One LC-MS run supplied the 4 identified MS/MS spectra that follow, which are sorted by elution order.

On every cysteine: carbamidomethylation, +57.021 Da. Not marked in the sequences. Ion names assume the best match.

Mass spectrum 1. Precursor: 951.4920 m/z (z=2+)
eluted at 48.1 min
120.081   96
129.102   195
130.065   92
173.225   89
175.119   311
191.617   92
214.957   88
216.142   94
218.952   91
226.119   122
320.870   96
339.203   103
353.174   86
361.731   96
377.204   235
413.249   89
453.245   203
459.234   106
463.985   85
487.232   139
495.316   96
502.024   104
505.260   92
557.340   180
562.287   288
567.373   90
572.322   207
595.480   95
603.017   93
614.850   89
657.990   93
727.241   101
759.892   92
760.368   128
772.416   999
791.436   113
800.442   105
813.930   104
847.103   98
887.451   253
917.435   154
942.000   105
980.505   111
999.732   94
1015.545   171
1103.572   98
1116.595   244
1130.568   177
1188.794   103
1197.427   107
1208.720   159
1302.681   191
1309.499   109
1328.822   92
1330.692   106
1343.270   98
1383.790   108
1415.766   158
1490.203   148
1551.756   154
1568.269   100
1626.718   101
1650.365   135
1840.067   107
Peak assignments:
377.204: y3 +TEK
505.260: y4 +Q
562.287: y5 +G
772.416: y7 +PL
1116.595: y10 +TKD
1302.681: y11 +W
1415.766: y12 +L
487.232: b6
887.451: b9 +LWT
1015.545: b10 +K
1130.568: b11 +D
813.930: b16²⁺
129.102: y1-H2O
459.234: a6
226.119: int(GPA)
339.203: int(PAGL)
120.081: immonium F
Best match: FGGPAGLWTKDPLGQTEK [secure]
Error: +0.6 ppm; Measured neutral mass: 1900.969 Da

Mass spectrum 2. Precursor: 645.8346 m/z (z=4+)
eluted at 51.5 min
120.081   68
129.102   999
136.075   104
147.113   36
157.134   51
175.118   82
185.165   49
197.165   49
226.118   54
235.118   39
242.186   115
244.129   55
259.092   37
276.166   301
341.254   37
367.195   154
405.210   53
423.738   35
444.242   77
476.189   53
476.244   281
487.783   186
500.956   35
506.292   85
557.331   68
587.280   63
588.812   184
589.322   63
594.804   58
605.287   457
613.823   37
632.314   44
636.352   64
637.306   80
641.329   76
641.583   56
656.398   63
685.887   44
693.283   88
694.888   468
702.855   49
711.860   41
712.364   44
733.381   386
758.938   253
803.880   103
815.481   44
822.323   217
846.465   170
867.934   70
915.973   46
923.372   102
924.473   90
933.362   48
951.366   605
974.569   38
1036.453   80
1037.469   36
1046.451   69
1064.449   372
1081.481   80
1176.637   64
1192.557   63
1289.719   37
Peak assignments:
175.118: y1 +R
276.166: y2 +T
405.210: y3 +E
476.244: y4 +A
605.287: y5 +E
733.381: y6 +K
367.195: y6²⁺
846.465: y7 +L
423.738: y7²⁺
974.569: y8 +K
487.783: y8²⁺
588.812: y10²⁺ +SD
1289.719: y11 +L
694.888: y12²⁺ +V
758.938: y13²⁺ +K
506.292: y13³⁺
815.481: y14²⁺ +I
693.283: b5
822.323: b6 +E
951.366: b7 +E
476.189: b7²⁺
1064.449: b8 +I
1192.557: b9 +K
702.855: b11²⁺ +VL
803.880: b13²⁺ +SD
867.934: b14²⁺ +K
924.473: b15²⁺ +L
587.280: y5-H2O
636.352: y11-H2O²⁺
685.887: y12-H2O²⁺
933.362: b7-H2O
1046.451: b8-H2O
637.306: b10-H2O²⁺
923.372: a7
1036.453: a8
641.329: precursor-H2O⁴⁺
641.583: precursor-NH3⁴⁺
242.186: int(IK)
244.129: int(DK)
259.092: int(EE)
341.254: int(IKV)
444.242: int(LSDK)
136.075: immonium Y
Best match: EDRYEEEIKVLSDKLKEAETR [secure]
Error: +0.5 ppm; Measured neutral mass: 2579.309 Da

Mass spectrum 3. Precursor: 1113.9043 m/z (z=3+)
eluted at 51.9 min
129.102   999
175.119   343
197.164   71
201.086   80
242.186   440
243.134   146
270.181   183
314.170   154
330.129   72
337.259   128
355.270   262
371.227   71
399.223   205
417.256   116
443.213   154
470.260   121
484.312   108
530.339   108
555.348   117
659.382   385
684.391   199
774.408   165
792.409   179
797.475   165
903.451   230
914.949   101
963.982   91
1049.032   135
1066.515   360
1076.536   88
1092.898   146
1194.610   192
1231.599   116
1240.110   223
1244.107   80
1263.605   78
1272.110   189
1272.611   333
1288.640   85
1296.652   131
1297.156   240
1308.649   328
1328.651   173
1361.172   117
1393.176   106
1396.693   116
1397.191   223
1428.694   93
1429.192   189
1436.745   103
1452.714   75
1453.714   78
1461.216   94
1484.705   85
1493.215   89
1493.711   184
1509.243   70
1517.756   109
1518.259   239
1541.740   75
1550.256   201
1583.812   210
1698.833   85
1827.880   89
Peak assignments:
175.119: y1 +R
417.256: y3 +NK
530.339: y4 +I
659.382: y5 +E
774.408: y6 +D
903.451: y7 +E
1066.515: y8 +Y
1194.610: y9 +K
1308.649: y10 +N
1436.745: y11 +K
1583.812: y12 +F
792.409: y12²⁺
1698.833: y13 +D
1827.880: y14 +E
963.982: y15²⁺ +V
1049.032: y17²⁺ +GL
1272.110: y21²⁺
1328.651: y22²⁺ +L
1393.176: y23²⁺ +E
1428.694: y24²⁺ +A
1493.215: y25²⁺ +E
242.186: b2 +LK
355.270: b3 +L
484.312: b4 +E
555.348: b5 +A
684.391: b6 +E
797.475: b7 +L
1240.110: y21-CH4SO²⁺
1263.605: y21-NH3²⁺
1296.652: y22-CH4SO²⁺
1361.172: y23-CH4SO²⁺
1396.693: y24-CH4SO²⁺
1461.216: y25-CH4SO²⁺
1484.705: y25-NH3²⁺
337.259: b3-H2O
1453.714: b25-NH3²⁺
201.086: int(EA)
243.134: int(LE)
270.181: int(GLV)
314.170: int(LEA)
330.129: int(EAE)
371.227: int(KLE)
399.223: int(GLVE)
443.213: int(LEAE)
1272.611: y21²⁺ iso1
1297.156: y22-CH4SO²⁺ iso1
1397.191: y24-CH4SO²⁺ iso1
1429.192: y24²⁺ iso1
1493.711: y25²⁺ iso1
Best match: LKLEAELGNM(+15.99)QGLVEDFKNKYEDEINKR [secure]
Error: +2.8 ppm; Measured neutral mass: 3338.691 Da

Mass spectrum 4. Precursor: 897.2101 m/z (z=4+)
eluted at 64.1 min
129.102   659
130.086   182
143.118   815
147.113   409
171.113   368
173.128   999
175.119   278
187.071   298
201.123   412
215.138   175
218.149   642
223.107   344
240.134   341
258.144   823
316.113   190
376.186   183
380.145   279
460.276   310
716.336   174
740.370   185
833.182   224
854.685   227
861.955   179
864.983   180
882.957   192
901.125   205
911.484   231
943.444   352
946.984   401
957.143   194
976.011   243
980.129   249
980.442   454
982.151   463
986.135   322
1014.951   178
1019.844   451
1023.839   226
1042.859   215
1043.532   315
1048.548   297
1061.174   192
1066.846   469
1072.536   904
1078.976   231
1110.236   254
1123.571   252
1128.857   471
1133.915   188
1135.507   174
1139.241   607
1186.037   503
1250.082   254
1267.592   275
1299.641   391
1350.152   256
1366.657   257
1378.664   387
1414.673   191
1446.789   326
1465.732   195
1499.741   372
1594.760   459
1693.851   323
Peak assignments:
147.113: y1 +K
218.149: y2 +A
460.276: y4 +IE
1267.592: y10
1366.657: y11 +V
1465.732: y12 +V
1594.760: y13 +E
946.984: y16²⁺ +AKV
901.125: y22³⁺
982.151: y24³⁺ +QD
1019.844: y25³⁺ +L
1043.532: y26³⁺ +A
1072.536: y27³⁺ +S
1110.236: y28³⁺ +L
1139.241: y29³⁺ +S
854.685: y29⁴⁺
171.113: b2 +GL
258.144: b3 +S
1693.851: b15
882.957: b16²⁺ +A
1042.859: b27³⁺
1123.571: b29³⁺ +IE
129.102: y1-H2O
130.086: y1-NH3
201.123: y2-NH3
1135.507: y9-NH3
240.134: b3-H2O
143.118: a2
Best match: GLSLSALQDLCRELHAKVEVVDEERYDIEAK [secure]
Error: -0.9 ppm; Measured neutral mass: 3584.811 Da

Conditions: The sample under study is from Homo sapiens. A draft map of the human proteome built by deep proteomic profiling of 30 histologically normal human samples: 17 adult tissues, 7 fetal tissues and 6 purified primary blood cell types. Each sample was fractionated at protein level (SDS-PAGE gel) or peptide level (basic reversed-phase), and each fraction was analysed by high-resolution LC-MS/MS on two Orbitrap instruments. Sample conditions: clinical group: histologically normal; time: fetal; material: heart; extract: basic reversed-phase peptide fractionation; method: basic reversed-phase fractionation, LTQ Orbitrap Elite; fraction: 25. The digest was prepared with trypsin. Ions fragmented via HCD.